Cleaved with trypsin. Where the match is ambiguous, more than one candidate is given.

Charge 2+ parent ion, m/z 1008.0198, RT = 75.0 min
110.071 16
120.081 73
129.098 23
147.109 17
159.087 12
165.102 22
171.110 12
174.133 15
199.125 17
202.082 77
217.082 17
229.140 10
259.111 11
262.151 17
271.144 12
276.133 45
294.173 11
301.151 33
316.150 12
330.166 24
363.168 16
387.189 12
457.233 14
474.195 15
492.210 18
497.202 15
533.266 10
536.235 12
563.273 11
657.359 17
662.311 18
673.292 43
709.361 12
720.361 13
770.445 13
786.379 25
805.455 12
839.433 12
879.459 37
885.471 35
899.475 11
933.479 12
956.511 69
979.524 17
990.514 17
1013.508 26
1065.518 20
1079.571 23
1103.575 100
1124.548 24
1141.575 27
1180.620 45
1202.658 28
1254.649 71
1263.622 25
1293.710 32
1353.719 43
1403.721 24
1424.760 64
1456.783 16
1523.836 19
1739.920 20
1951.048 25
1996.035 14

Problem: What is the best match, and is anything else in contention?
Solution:
1) FQSEVAVLQNIIHEMEK [0.99]

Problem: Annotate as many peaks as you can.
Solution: 110.071 imm H; 120.081 imm F; 259.111 b2-NH3; 276.133 b2; 316.150 internal SEV; 363.168 b3; 387.189 internal SEVA; 474.195 b4-H2O; 492.210 b4; 536.235 y4; 662.311 b6; 673.292 y5; 786.379 y6; 899.475 y7; 1013.508 y8; 1124.548 y9-NH3; 1141.575 y9; 1254.649 y10; 1353.719 y11; 1424.760 y12; 1523.836 y13; 1739.920 y15

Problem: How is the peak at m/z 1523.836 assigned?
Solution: The peak at m/z 1523.836 is the ion y13, which here means the last 13 residues (VAVLQNIIHEMEK), charge 1+.

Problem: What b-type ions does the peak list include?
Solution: b2, b3, b4 and b6.